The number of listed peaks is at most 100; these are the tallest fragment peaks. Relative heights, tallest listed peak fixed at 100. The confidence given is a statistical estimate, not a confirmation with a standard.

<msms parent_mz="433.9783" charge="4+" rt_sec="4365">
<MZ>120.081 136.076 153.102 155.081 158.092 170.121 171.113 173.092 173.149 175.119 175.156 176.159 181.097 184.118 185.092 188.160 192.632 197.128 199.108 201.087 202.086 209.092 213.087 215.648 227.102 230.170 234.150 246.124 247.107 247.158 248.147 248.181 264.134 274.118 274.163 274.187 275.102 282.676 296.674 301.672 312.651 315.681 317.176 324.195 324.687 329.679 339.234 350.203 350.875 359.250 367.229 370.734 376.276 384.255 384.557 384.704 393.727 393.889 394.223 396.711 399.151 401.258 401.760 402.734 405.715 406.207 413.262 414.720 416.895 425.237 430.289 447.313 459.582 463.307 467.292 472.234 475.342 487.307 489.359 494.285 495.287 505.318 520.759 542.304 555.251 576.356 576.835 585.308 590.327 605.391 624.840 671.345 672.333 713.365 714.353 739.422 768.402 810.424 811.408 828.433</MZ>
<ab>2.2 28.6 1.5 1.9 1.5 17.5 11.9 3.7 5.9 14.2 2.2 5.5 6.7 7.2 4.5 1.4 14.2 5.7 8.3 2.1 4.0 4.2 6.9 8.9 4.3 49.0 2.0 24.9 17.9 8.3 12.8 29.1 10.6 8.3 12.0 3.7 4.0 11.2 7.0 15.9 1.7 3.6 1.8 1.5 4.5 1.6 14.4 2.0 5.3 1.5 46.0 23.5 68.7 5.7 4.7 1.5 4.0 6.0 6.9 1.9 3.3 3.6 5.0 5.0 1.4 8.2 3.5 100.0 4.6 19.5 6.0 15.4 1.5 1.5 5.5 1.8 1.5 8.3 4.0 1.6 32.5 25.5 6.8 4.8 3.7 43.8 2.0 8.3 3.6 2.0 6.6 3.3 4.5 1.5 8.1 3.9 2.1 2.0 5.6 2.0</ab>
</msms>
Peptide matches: {"[+229.1629]-HQPTPDPEGDRVR": 0.99}
PTMs: a TMT 6/10/11-plex tag on the N-terminus
Chemical formula: C70[13C]4H118N23[15N]O24
Calculated monoisotopic mass: 1731.8855 Da
Precursor mass error: -0.8 ppm
Backbone bonds with an ion: 10 of 12
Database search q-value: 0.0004
Protein match: Phosphatidylinositol 4,5-bisphosphate 3-kinase catalytic subunit gamma isoform (PIK3CG, P48736)
Location: 532-544
Assignments: 158.092 y1-NH3, 175.119 y1, 184.118 b1++, 215.648 y3++, 230.170 whole tag, 248.147 b2++, 274.187 y2, 296.674 b3++, 301.672 y5++, 339.234 a1, 367.229 b1, 399.151 int(DPEG), 405.715 y7-H2O++, 406.207 y7-NH3++, 413.262 y3-NH3, 414.720 y7++, 430.289 y3, 467.292 a2, 472.234 y8++, 495.287 b2, 520.759 y9++, 555.251 int(PEGDR), 585.308 y5-NH3, 713.365 y6-H2O, 714.353 y6-NH3, 810.424 y7-H2O, 811.408 y7-NH3, 828.433 y7

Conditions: organism=Homo sapiens. Experimental condition: material: lung tissue; clinical group: never-smoker lung adenocarcinoma without EGFR or ALK alteration; extract: tryptic peptides, high-pH reversed-phase fraction, global proteome; fraction: 8. Proteins were subjected to digestion with trypsin. Fragment spectra were generated by HCD and measured on Q Exactive.